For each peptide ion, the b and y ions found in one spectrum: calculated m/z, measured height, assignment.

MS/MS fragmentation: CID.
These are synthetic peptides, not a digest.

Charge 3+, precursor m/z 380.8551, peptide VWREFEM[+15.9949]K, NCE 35
286.1550	60	b2
294.1482	50	y2
359.6872	220	b5²⁺
423.1908	20	y3
424.2085	30	b6²⁺
428.2051	290	y6²⁺
497.7262	10	b7²⁺
521.2448	999	y7²⁺
570.2592	10	y4
571.2987	10	b4

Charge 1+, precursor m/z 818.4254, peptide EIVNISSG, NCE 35
243.1339	10	b2
342.2024	20	b3
456.2453	260	b4
477.2303	110	y5
569.3293	999	b5
576.2988	130	y6
656.3614	300	b6
743.3934	280	b7

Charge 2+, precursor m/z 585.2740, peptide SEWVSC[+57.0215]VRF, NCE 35
217.0819	130	b2
322.1874	230	y2
403.1612	410	b3
421.2558	110	y3
477.2367	739	y7²⁺
502.2296	999	b4
541.7581	20	y8²⁺
581.2864	20	y4
668.3185	949	y5
749.2923	40	b6
767.3868	430	y6
848.3607	110	b7
953.4662	320	y7
1004.4619	110	b8

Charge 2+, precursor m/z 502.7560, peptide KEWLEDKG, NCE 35
204.1343	258	y2
258.1448	129	b2
281.1476	64	y5²⁺
319.1612	719	y3
343.6790	43	b5²⁺
374.1872	54	y6²⁺
401.1925	75	b6²⁺
438.7085	54	y7²⁺
444.2242	215	b3
448.2038	236	y4
557.3082	301	b4
561.2878	204	y5
686.3508	730	b5
747.3672	924	y6
801.3777	817	b6
876.4098	999	y7

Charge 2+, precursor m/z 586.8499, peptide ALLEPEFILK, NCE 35
185.1284	90	b2
260.1969	20	y2
298.2125	200	b3
373.2809	30	y3
427.2551	400	b4
494.7893	380	y8²⁺
551.3314	80	y9²⁺
649.3920	20	y5
746.4447	999	y6
800.4189	10	b7
875.4873	340	y7
913.5029	50	b8
988.5714	370	y8
1026.5870	60	b9

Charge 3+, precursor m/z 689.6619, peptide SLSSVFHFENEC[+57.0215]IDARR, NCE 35
201.1234	40	b2
288.1554	20	b3
375.1874	10	b4
395.7031	30	y6²⁺
402.2572	30	y3
474.2558	10	b5
517.2841	30	y4
581.7671	70	y9²⁺
630.3682	20	y5
655.3013	140	y10²⁺
723.8307	230	y11²⁺
758.3832	20	b7
797.3650	689	y12²⁺
846.8992	170	y13²⁺
890.4152	260	y14²⁺
905.4516	20	b8
919.4414	90	y7
933.9312	999	y15²⁺
946.9334	30	b16²⁺
990.4733	20	y16²⁺
1665.7213	10	b14

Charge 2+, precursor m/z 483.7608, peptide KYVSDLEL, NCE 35
261.1445	80	y2
292.1656	20	b2
353.6921	30	b6²⁺
374.2286	30	y3
391.2340	140	b3
418.2134	230	b7²⁺
478.2660	30	b4
576.2875	120	y5
593.2930	60	b5
675.3560	10	y6
706.3770	200	b6
835.4196	999	b7
838.4193	10	y7

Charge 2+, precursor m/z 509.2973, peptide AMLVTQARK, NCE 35
203.0849	310	b2
302.1823	70	y5²⁺
303.2139	30	y2
316.1689	370	b3
351.7165	150	y6²⁺
374.2510	150	y3
408.2585	789	y7²⁺
415.2374	80	b4
436.2446	20	b8²⁺
473.7787	210	y8²⁺
502.3096	170	y4
516.2850	10	b5
603.3573	999	y5
644.3436	10	b6
702.4257	539	y6
715.3807	10	b7
815.5098	310	y7
871.4818	110	b8

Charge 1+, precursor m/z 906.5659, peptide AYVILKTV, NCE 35
334.1761	250	b3
347.2289	70	y3
447.2602	549	b4
460.3130	90	y4
560.3442	609	b5
573.3970	70	y5
672.4655	40	y6
688.4392	190	b6
789.4869	999	b7

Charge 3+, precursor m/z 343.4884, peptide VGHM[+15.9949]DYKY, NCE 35
182.0812	30	y1
278.6129	30	b5²⁺
294.1561	20	b3
310.1761	20	y2
368.1545	40	y5²⁺
424.1920	20	b7²⁺
436.6840	20	y6²⁺
465.1947	999	y7²⁺
473.2395	40	y3

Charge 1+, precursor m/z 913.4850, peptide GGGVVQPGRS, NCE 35
271.1401	50	b4
319.1725	10	y3
370.2085	150	b5
416.2252	170	y4
498.2671	60	b6
544.2838	60	y5
595.3198	30	b7
643.3522	50	y6
652.3413	20	b8
742.4206	40	y7
799.4421	100	y8
808.4424	999	b9
856.4636	100	y9

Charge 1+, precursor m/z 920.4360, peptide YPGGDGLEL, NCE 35
375.1663	40	b4
490.1932	619	b5
546.2770	30	y5
547.2147	100	b6
603.2985	70	y6
660.3199	719	y7
757.3727	669	y8
789.3414	999	b8

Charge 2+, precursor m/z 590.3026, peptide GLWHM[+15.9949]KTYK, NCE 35
310.1761	119	y2
357.1921	48	b3
385.1943	24	b6²⁺
411.2238	143	y3
412.2102	95	y6²⁺
435.7182	24	b7²⁺
494.2510	214	b4
505.2498	999	y7²⁺
517.2498	262	b8²⁺
539.3188	119	y4
561.7919	238	y8²⁺
641.2864	71	b5
686.3542	214	y5
769.3814	119	b6
823.4131	333	y6
870.4291	48	b7
1009.4924	95	y7
1033.4924	214	b8